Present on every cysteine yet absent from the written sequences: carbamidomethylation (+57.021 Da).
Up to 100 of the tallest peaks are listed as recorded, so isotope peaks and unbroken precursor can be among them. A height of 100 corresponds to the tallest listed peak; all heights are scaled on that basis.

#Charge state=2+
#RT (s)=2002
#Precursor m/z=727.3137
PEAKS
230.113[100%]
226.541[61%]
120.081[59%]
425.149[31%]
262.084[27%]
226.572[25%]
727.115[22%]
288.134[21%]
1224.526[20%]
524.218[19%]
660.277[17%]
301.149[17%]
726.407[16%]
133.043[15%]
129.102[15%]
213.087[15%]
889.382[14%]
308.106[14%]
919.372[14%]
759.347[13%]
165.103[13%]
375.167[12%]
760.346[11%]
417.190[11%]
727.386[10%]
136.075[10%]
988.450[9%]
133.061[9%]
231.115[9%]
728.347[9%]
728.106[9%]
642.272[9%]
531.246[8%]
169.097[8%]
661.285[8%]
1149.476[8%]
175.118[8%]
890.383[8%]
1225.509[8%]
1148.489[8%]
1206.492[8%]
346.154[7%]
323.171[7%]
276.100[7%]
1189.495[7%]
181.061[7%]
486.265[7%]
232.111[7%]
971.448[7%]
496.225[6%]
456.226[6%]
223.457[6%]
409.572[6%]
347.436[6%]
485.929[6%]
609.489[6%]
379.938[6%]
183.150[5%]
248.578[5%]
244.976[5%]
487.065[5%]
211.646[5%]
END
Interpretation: GTFCVENCGKAPN
How sure: 0.99
Alternatives: n/a
Mass error: +0.2 ppm; Intensity explained: 40%; Protein match: 4Fe-4S dicluster domain-containing protein (CBS1_01710, A0ABX5QQC3); Species: Fervidobacterium changbaicum; Precursor neutral mass: 1452.613 Da; Specificity: one end was not made by the enzyme; Residues whose order the peaks leave open: G1-F3, E6-C8, G9-K10
Peak assignments: 133.061 y1 | 230.113 y2 | 301.149 y3 | 486.265 y5 | 889.382 y8 | 988.450 y9 | 1148.489 y10 | 1224.526 b11 | 213.087 y2-NH3 | 288.134 b3-H2O | 1206.492 b11-H2O | 346.154 internal CGK | 417.190 internal CGKA | 120.081 imm. F | 133.043 imm. C(cam) | 231.115 y2 iso1 | 890.383 y8 iso1

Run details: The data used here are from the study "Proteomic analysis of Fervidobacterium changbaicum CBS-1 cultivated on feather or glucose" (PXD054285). Sample organism: Fervidobacterium changbaicum. Comparative shotgun proteomics of the thermophilic bacterium Fervidobacterium changbaicum CBS-1 grown anaerobically on chicken feather or glucose as sole carbon source. Cellular proteome and exoproteome were analysed to find enzymes involved in feather keratin degradation. Protease used: trypsin. Measurements were performed with Orbitrap Exploris 480 as the instrument.